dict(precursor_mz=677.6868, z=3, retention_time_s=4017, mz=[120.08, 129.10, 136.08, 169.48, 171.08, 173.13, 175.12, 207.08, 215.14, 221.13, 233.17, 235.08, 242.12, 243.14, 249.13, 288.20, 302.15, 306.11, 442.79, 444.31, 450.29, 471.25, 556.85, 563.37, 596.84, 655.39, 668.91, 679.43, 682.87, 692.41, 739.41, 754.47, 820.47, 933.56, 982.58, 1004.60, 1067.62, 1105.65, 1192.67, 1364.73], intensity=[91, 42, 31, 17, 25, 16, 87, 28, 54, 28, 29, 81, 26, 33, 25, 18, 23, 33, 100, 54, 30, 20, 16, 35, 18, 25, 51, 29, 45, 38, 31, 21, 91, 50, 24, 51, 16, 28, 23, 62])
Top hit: M(ox)SATFIGN(deam)STAIQELFKR 98%
PTMs: oxidation on M1 and deamidation on N8
Formula: C89H143N23O29S
Monoisotopic mass: 2030.0143 Da
Precursor error: +11.9 ppm
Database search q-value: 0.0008
Order not fixed by the main ion series: M1-S2, T4-F5, G7-N8, F16-K17
Fragment annotation:
  120.08 imm. F
  171.08 b2-CH4SO
  175.12 y1
  207.08 a2
  215.14 internal-EL-CO
  221.13 internal-TF-CO
  235.08 b2
  242.12 b3-CH4SO
  243.14 internal-EL
  249.13 internal-TF
  306.11 b3
  450.29 y3
  563.37 y4
  596.84 y10^2+
  682.87 y12^2+
  692.41 y5
  739.41 y13^2+
  820.47 y6
  933.56 y7
  1004.60 y8
  1105.65 y9
  1192.67 y10
  1364.73 y12

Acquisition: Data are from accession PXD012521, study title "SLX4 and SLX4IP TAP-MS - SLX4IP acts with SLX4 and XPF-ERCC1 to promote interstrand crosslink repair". Organism of origin: Homo sapiens. Experimental condition: strain: HEK293T; material: cells; genotype: stable expression of C-terminal SFB-tagged SLX4IP; treatment: untreated; extract: tandem affinity purification (streptavidin and S-protein beads). The protease used was trypsin. The mass spectrometer used was Q Exactive, with HCD as the fragmentation method.